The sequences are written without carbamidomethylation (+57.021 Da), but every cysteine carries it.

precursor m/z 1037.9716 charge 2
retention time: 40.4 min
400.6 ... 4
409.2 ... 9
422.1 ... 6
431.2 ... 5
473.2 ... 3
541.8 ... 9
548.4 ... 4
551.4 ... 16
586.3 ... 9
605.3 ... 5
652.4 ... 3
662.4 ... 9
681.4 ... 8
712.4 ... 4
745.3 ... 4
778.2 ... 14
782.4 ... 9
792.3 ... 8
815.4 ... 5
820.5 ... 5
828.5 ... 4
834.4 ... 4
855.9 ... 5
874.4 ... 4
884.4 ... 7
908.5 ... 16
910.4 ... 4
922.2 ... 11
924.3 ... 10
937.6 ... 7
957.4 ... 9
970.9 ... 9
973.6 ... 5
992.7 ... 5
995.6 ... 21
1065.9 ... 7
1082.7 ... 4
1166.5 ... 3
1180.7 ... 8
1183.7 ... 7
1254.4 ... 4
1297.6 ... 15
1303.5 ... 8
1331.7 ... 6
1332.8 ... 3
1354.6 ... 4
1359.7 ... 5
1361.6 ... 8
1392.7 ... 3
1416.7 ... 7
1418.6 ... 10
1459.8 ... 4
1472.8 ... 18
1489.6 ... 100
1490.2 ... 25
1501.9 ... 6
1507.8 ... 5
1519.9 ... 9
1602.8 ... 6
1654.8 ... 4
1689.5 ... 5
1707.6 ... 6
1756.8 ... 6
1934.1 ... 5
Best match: GKWTLPPECVENNENCK
Conf.: good, 90%
Modified residues: only the fixed ones
Precursor mass error: +1.8 ppm
Protein: Coagulation factor XIII B chain (F13B, P05160)
Protein positions: 381-397
Species: Homo sapiens
Observed mass: 2073.929 Da
Residues the ladder does not order: G1-T4, P7-E8, C9-E11, N12-E14, N15-K17
What each peak is:
400.6 ... 4 (unknown)
409.2 ... 9 (unknown)
422.1 ... 6 (unknown)
431.2 ... 5 (unknown)
473.2 ... 3 (b4)
541.8 ... 9 (unknown)
548.4 ... 4 (unknown)
551.4 ... 16 (unknown)
586.3 ... 9 (b5)
605.3 ... 5 (unknown)
652.4 ... 3 (unknown)
662.4 ... 9 (unknown)
681.4 ... 8 (unknown)
712.4 ... 4 (unknown)
745.3 ... 4 (y12 2+)
778.2 ... 14 (y6)
782.4 ... 9 (unknown)
792.3 ... 8 (unknown)
815.4 ... 5 (unknown)
820.5 ... 5 (unknown)
828.5 ... 4 (unknown)
834.4 ... 4 (unknown)
855.9 ... 5 (unknown)
874.4 ... 4 (unknown)
884.4 ... 7 (unknown)
908.5 ... 16 (unknown)
910.4 ... 4 (unknown)
922.2 ... 11 (unknown)
924.3 ... 10 (unknown)
937.6 ... 7 (unknown)
957.4 ... 9 (unknown)
970.9 ... 9 (unknown)
973.6 ... 5 (unknown)
992.7 ... 5 (unknown)
995.6 ... 21 (unknown)
1065.9 ... 7 (unknown)
1082.7 ... 4 (unknown)
1166.5 ... 3 (y9)
1180.7 ... 8 (unknown)
1183.7 ... 7 (unknown)
1254.4 ... 4 (unknown)
1297.6 ... 15 (b11)
1303.5 ... 8 (unknown)
1331.7 ... 6 (unknown)
1332.8 ... 3 (unknown)
1354.6 ... 4 (unknown)
1359.7 ... 5 (unknown)
1361.6 ... 8 (unknown)
1392.7 ... 3 (y11)
1416.7 ... 7 (unknown)
1418.6 ... 10 (unknown)
1459.8 ... 4 (unknown)
1472.8 ... 18 (unknown)
1489.6 ... 100 (y12)
1490.2 ... 25 (unknown)
1501.9 ... 6 (unknown)
1507.8 ... 5 (b13-H2O)
1519.9 ... 9 (unknown)
1602.8 ... 6 (y13)
1654.8 ... 4 (b14)
1689.5 ... 5 (unknown)
1707.6 ... 6 (unknown)
1756.8 ... 6 (unknown)
1934.1 ... 5 (unknown)

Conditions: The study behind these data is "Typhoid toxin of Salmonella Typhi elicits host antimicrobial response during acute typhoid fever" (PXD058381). Species: Homo sapiens. Recorded for this sample: material: blood plasma, immunodepleted of 14 abundant proteins. Digestion was done with trypsin. Recorded with CID fragmentation (instrument: LTQ Orbitrap Elite). The fragment scans are low resolution (about ±0.5 m/z).